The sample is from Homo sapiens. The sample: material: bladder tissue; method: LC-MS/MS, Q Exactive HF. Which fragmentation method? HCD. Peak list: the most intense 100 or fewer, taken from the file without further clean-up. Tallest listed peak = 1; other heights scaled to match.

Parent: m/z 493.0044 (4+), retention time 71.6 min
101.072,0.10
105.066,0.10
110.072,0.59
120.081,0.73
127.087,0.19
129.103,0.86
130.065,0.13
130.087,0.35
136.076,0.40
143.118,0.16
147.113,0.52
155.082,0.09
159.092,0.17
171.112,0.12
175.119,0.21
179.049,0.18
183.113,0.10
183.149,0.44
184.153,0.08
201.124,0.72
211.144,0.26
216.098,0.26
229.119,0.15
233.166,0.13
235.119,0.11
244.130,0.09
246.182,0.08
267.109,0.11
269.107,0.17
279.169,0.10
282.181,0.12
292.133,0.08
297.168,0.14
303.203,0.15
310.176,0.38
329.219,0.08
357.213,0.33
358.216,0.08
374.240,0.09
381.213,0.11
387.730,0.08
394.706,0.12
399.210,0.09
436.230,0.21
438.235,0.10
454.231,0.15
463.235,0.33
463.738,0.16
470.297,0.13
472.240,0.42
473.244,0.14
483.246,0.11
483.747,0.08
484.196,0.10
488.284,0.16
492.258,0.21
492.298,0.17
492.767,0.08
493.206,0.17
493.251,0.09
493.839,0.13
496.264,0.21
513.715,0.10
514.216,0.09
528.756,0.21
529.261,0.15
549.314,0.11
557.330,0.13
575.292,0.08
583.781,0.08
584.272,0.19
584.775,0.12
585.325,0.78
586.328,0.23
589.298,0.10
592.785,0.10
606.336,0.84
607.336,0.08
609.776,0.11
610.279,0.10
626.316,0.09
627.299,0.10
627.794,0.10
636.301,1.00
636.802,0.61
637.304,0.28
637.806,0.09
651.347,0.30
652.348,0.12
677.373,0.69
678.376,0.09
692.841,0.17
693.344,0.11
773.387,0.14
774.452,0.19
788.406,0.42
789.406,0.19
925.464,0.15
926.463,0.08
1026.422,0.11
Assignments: 147.113 y1; 246.182 y2; 303.203 y3; 374.240 y4; 488.284 y5; 651.347 y6; 788.406 y7; 394.706 y7++; 925.464 y8; 463.235 y8++; 528.756 y9++; 592.785 y10++; 636.301 y11++; 692.841 y12++; 229.119 b2; 357.213 b3; 472.240 b4; 585.325 b5; 129.103 y1-H2O; 130.087 y1-NH3; 584.272 y10-NH3++; 627.299 y11-H2O++; 627.794 y11-NH3++; 454.231 b4-H2O; 201.124 a2; 329.219 a3; 557.330 a5; 216.098 int(SQ); 244.130 int(KD); 269.107 int(MH); 470.297 int(IKDL); 484.196 int(SQMH); 101.072 immonium Q; 110.072 immonium H; 136.076 immonium Y; 358.216 b3 iso1; 463.738 y8++ iso1; 473.244 b4 iso1; 529.261 y9++ iso1; 584.775 y10-NH3++ iso1; 586.328 b5 iso1; 636.802 y11++ iso1; 637.304 y11++ iso2; 637.806 y11++ iso3; 652.348 y6 iso1; 693.344 y12++ iso1; 789.406 y7 iso1; 926.463 y8 iso1
Possible identities: {"N[+0.9840]IKDLLSQMHHYNAGVK": "secure"}
Modified residues: deamidation on N1 | Elemental formula: C86H137N25O26S | Theoretical neutral mass: 1967.9887 Da | Share of listed intensity explained: 58% | Bond coverage: 15 of 16 | Neutral mass: 1967.988 Da | Stretches of unproven order: N1-I2